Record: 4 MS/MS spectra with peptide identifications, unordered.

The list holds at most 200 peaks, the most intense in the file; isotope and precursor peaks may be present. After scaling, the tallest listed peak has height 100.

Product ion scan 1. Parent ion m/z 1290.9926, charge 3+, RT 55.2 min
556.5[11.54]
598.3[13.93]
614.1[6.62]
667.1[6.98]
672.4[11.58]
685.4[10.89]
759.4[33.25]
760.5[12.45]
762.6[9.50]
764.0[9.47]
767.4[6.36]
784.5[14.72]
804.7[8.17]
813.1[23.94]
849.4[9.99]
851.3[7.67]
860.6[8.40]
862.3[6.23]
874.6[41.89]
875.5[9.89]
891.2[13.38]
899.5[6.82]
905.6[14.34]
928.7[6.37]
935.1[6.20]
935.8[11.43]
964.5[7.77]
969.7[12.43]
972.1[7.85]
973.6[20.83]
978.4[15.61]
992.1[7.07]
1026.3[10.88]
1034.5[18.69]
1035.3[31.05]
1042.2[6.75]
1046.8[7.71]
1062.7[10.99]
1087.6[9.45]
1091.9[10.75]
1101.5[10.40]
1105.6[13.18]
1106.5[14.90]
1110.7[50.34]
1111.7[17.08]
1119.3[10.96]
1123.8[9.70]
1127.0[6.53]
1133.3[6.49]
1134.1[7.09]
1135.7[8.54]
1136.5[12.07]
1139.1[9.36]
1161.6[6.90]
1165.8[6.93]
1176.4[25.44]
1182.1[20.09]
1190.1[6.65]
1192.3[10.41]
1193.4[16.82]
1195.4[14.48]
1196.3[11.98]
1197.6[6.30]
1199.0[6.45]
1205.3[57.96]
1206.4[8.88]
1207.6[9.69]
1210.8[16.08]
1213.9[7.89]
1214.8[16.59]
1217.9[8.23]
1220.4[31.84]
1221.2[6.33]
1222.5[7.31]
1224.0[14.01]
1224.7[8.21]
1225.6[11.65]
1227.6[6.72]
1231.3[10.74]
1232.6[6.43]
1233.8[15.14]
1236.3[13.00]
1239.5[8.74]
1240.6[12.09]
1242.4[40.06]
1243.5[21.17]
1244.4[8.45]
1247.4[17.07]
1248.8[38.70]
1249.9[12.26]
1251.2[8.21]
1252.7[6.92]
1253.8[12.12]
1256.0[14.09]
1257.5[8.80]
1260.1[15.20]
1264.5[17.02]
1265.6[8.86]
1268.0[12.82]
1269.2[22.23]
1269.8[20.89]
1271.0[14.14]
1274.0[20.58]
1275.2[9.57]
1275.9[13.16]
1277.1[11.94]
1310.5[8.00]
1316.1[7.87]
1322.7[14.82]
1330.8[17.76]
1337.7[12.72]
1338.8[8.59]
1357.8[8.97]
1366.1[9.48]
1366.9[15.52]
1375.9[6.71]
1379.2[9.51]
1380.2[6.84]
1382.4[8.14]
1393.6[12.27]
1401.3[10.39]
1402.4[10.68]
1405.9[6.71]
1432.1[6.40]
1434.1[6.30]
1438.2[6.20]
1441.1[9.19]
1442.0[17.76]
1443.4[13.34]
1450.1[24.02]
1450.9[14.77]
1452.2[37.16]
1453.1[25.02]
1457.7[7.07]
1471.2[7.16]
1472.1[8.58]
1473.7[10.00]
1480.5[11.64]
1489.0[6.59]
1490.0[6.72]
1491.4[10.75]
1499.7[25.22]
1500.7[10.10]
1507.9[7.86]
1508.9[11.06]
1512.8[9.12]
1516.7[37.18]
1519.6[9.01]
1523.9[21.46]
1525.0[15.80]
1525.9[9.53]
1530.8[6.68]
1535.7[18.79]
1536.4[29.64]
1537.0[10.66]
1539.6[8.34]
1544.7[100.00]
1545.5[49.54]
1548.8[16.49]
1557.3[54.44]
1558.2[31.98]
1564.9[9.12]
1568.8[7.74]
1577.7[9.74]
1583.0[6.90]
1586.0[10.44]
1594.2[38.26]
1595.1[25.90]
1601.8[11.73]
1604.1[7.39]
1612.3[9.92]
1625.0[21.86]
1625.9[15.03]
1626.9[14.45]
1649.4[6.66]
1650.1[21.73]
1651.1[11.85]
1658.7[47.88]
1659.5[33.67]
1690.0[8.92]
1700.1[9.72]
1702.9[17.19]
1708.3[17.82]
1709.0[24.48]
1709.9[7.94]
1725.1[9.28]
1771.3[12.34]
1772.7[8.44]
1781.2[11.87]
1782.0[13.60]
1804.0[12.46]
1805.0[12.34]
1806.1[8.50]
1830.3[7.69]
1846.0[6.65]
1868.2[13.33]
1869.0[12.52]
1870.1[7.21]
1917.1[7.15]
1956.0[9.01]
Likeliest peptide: NVDQVEVGKTAAYLLSDLSSGVTGENIHVDSGFHAIK 99%
Chemical formula: C169H268N46O58
Theoretical neutral mass: 3869.9436 Da
Identified fragments: y30++ at 1544.7, b30++ at 1557.3, y10+ at 1110.7, y32++ at 1658.7, y8+ at 874.6, b36+++ at 1242.4, y24++ at 1248.8, y31++ at 1594.2, y28++ at 1452.2, y7+ at 759.4, y35+++ at 1220.4, b28++ at 1450.1, y15+ at 1625.0, y14+ at 1523.9, y9+ at 973.6, y33++ at 1708.3, y10+ isotope at 1111.7, y14+ isotope at 1525.0, y15+ isotope at 1625.9, b7+ at 784.5, b25++ at 1268.0, y12+ at 1337.7, b17+ at 1804.0, y7+ isotope at 760.5, b17+ isotope at 1805.0, y6+ at 672.4, b5+ at 556.5, b6+ at 685.4, y23++ at 1192.3, y27++ at 1401.3, y8+ isotope at 875.5, y26++ at 1366.1, y12+ isotope at 1338.8, y22++ or b33+++ at 1135.7, b18+ at 1917.1, b14+ isotope at 1490.0, b13+ at 1375.9, b14+ at 1489.0, b7-NH3+ at 767.4

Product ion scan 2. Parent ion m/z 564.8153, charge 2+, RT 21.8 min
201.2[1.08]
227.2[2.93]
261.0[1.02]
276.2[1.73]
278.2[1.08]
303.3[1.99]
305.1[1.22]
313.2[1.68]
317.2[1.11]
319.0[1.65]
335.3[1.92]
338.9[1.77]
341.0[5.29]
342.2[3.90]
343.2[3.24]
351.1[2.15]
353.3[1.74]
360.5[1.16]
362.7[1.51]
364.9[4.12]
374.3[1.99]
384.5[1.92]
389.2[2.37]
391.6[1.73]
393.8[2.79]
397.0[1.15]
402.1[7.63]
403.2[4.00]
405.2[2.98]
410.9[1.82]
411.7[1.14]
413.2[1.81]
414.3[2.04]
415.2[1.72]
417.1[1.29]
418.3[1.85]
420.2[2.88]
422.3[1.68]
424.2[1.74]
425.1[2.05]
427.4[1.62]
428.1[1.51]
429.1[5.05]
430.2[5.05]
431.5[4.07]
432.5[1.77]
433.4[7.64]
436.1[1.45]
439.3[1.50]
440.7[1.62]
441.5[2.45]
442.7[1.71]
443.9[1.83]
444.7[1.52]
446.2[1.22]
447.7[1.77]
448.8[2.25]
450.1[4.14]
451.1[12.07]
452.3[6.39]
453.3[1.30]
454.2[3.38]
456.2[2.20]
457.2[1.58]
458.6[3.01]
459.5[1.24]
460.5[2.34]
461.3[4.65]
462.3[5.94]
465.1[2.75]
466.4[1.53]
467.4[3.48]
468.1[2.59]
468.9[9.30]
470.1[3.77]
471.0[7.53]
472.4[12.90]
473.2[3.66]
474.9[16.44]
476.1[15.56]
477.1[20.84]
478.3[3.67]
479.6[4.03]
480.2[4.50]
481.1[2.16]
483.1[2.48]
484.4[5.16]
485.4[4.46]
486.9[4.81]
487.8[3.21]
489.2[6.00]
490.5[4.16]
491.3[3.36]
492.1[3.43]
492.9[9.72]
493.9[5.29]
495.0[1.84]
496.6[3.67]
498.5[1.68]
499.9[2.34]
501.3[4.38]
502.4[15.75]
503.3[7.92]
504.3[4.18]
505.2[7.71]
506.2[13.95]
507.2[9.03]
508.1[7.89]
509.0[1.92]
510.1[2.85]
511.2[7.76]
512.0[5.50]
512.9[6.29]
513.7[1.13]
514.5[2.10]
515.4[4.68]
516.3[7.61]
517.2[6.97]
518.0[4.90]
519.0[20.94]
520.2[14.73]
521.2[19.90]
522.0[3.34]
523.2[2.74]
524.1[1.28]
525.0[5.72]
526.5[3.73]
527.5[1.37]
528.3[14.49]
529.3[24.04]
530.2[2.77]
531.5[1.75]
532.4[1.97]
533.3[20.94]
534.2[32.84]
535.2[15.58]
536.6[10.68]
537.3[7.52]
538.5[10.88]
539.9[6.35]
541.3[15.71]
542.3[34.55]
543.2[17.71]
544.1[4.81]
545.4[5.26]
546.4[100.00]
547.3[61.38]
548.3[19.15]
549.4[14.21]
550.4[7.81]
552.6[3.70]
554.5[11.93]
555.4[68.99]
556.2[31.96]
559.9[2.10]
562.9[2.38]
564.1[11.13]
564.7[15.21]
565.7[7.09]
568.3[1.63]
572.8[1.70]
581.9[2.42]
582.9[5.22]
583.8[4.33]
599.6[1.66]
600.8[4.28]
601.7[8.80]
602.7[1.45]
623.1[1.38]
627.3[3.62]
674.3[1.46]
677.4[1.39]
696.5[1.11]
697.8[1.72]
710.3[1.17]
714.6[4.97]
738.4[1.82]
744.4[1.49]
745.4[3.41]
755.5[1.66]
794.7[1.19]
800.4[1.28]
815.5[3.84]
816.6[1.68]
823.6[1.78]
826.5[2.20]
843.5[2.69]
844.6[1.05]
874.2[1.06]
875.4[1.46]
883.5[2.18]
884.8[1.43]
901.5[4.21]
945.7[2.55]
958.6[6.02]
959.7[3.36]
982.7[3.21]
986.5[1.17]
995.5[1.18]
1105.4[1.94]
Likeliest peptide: VADELVQAGVK 90%
Chemical formula: C49H85N13O17
Theoretical neutral mass: 1127.6186 Da
Organism: Staphylococcus aureus
Identified fragments: precursor-H2O++ at 555.4, y5+ at 502.4, b5+ at 528.3, y9+ at 958.6, b6+ at 627.3, y9+ isotope at 959.7, y8+ at 843.5, b9+ at 883.5, y8+ isotope at 844.6

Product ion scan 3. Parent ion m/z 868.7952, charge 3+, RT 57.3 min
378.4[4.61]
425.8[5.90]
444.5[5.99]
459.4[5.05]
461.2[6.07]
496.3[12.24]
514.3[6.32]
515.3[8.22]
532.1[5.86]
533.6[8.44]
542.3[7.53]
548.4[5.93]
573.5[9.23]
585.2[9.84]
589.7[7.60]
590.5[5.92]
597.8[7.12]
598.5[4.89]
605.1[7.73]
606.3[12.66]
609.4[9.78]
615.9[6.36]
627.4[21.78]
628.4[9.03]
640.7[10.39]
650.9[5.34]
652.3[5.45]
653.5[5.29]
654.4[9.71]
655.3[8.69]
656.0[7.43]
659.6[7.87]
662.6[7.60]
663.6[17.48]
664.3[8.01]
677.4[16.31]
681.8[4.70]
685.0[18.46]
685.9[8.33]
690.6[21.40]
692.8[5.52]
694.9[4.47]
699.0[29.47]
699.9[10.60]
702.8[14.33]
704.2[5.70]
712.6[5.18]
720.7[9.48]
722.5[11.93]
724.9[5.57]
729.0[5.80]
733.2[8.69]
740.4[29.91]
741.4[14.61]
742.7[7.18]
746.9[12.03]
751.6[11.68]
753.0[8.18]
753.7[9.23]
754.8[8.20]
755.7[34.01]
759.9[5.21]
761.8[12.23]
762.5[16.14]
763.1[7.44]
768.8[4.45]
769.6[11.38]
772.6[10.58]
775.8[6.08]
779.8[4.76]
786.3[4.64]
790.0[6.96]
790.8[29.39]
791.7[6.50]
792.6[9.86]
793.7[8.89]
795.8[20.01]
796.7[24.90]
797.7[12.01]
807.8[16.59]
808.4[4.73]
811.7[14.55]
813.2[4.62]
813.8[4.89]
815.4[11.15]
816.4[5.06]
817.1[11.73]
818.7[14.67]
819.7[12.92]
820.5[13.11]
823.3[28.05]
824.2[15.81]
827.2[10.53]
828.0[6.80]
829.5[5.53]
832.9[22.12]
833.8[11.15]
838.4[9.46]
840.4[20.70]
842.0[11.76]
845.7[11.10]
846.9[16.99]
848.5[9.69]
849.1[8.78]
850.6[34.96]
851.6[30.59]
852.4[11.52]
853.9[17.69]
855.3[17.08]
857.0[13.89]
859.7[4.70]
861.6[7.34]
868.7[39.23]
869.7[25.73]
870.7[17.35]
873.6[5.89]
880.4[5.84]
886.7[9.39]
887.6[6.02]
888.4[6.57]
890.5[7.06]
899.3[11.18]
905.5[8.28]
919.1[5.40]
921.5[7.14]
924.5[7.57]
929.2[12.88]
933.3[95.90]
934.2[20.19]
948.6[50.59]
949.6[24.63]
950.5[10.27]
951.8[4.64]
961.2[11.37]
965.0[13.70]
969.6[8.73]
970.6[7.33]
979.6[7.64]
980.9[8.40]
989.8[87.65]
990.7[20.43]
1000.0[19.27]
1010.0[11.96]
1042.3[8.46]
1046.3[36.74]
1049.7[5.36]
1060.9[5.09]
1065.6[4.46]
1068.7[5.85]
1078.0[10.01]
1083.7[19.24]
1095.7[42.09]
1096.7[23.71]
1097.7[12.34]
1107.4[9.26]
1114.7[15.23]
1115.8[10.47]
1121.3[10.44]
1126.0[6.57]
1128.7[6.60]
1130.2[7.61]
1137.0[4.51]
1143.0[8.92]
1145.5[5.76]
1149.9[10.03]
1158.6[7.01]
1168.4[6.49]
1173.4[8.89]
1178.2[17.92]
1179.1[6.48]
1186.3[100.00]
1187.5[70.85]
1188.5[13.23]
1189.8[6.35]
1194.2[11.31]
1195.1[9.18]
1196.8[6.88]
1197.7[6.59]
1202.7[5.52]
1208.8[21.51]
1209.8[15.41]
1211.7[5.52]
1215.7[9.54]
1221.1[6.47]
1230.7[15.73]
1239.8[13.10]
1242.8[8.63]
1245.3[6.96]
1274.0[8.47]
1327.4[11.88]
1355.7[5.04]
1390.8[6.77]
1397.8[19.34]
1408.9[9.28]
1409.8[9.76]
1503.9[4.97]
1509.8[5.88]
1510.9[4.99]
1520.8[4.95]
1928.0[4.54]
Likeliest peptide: SMTGHLLGATGGIEAIFSALSIKDSK 99%
Chemical formula: C114H190N30O37S
Theoretical neutral mass: 2603.3629 Da
Identified fragments: b24++ at 1186.3, y19++ at 933.3, y20++ at 989.8, y9+ at 948.6, y10+ at 1095.7, y21++ at 1046.3, b9-H2O+ at 850.6, b16++ at 755.7, b7+ at 740.4, b15++ at 699.0, y9+ isotope at 949.6, y10+ isotope at 1096.7, b6+ at 627.4, y11+ at 1208.8, b12+ at 1083.7, b14++ at 663.6, y6+ at 677.4, y11+ isotope at 1209.8, y22++ at 1114.7, y16++ at 818.7, b7+ isotope at 741.4, b5-H2O+ at 496.3, b7-H2O+ at 722.5, y7-H2O+ at 772.6, b6-H2O+ at 609.4, y13+ isotope at 1409.8, y13+ at 1408.9, b6+ isotope at 628.4, b10+ at 969.6, y8+ at 861.6, b13+ at 1196.8, b23++ at 1128.7, b5+ at 514.3, y10++ at 548.4, y5+ at 590.5, b16+ at 1509.8, y4-H2O+ at 459.4, b16+ isotope at 1510.9, y14-H2O+ at 1503.9, b12-H2O+ at 1065.6

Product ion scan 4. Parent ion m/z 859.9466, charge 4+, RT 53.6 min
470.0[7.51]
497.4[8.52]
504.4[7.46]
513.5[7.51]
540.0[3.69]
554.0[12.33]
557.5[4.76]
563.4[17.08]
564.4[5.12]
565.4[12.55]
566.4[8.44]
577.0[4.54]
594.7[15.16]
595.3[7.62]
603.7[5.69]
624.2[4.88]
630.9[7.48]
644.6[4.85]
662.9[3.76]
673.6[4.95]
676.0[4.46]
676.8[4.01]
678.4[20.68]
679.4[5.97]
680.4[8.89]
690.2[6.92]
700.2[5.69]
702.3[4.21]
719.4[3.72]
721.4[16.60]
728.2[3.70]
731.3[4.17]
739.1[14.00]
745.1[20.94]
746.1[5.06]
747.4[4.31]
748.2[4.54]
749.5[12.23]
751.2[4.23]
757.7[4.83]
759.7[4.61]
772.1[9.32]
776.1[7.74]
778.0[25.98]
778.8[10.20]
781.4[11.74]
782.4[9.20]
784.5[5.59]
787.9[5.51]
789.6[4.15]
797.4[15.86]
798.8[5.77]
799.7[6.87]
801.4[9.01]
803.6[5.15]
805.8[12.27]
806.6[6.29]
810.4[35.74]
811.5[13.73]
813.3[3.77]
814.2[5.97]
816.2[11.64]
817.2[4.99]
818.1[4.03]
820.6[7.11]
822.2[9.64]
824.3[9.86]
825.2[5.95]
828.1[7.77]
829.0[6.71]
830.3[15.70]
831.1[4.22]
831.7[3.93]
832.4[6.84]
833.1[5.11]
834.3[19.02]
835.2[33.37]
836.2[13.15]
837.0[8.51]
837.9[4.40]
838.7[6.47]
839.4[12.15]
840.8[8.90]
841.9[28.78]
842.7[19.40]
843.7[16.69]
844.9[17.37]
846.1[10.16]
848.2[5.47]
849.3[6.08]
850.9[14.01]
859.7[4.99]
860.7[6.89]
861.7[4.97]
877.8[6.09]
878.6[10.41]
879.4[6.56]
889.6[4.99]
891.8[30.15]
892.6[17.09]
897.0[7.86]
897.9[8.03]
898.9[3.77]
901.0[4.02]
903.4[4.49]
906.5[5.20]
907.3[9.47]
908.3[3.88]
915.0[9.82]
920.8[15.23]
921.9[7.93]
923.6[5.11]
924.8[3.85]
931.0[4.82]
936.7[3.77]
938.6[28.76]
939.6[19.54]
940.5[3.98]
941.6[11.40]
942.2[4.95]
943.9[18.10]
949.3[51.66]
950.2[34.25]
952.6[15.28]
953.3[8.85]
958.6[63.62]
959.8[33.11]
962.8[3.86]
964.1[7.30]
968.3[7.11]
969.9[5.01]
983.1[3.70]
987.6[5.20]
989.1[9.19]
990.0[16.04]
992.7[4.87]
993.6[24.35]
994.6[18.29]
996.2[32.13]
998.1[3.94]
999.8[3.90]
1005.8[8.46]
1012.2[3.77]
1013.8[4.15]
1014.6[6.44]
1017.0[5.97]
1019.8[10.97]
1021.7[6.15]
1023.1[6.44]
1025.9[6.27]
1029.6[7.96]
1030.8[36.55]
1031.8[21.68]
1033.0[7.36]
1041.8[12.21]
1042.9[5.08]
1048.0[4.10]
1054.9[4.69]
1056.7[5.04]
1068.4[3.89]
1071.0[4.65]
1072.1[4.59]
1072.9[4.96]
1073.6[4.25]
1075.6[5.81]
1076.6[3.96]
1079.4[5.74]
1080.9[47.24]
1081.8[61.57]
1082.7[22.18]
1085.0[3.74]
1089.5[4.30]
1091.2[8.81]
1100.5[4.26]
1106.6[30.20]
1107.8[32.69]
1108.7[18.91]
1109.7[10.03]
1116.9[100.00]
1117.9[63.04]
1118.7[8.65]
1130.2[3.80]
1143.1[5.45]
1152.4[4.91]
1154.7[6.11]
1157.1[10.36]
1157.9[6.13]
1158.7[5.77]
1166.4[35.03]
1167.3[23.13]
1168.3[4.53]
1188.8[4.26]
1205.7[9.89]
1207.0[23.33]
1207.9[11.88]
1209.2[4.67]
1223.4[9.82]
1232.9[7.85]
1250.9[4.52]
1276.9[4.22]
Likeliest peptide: SLNHILAEDIVATYDIPRFDKSPYDGFAIR 99%
Chemical formula: C157H238N40O47
Theoretical neutral mass: 3435.7463 Da
Organism: Staphylococcus aureus
Identified fragments: y19++ at 1116.9, y25+++ at 958.6, y16++ at 949.3, y18++ at 1080.9, y17++ at 1030.8, y20++ at 1166.4, y14++ at 835.2, y26+++ at 996.2, b10+ at 1106.6, y15++ at 891.8, y8+ at 938.6, b9+ at 993.6, b21++ at 1207.0, y6+ or b6+ at 678.4, y8+ isotope at 939.6, b9+ isotope at 994.6, y5+ at 563.4, b5+ at 565.4, b10++ at 554.0, b7+ at 749.5, b8+ at 878.6, b11+ at 1205.7, b9++ at 497.4, b8+ isotope at 879.4, y5+ isotope at 564.4

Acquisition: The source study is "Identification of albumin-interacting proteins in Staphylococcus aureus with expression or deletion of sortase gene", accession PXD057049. The material is from Staphylococcus aureus. Recorded for this sample: genotype: wild type; treatment: albumin bait; extract: albumin pull-down. The digestion used trypsin. Measured on LTQ Orbitrap Elite (CID). Fragment masses are of low resolution, good to about 0.5 m/z.